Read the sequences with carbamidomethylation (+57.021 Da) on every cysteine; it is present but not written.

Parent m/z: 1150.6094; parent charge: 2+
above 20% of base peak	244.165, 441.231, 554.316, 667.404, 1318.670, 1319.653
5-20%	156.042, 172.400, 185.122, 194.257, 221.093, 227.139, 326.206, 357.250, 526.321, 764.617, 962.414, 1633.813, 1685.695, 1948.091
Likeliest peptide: [Acetyl]-ALVDILSEVPESMFQEILPK - tentative
Measured neutral mass: 2299.204 Da
Assigned peaks:
b5	554.316
b4	441.231
y11	1318.670
y2	244.165
b6	667.404
a5	526.321
b2	227.139
b3	326.206
y3	357.250
y14	1633.813

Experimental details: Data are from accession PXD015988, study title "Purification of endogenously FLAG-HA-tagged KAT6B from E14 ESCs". Sample from Mus musculus. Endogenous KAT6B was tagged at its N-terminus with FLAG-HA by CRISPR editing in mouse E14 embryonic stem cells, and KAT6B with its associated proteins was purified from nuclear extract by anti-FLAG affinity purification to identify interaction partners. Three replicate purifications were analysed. Experimental condition: strain: E14 embryonic stem cells; material: nuclear extract; genotype: endogenous N-terminal FLAG-HA-tagged Kat6b; treatment: FLAG affinity purification, bait KAT6B; extract: anti-FLAG pull-down eluate, in-gel trypsin digest. Proteins were proteolysed with trypsin. The instrument was Orbitrap Fusion Lumos, and the fragmentation method was HCD.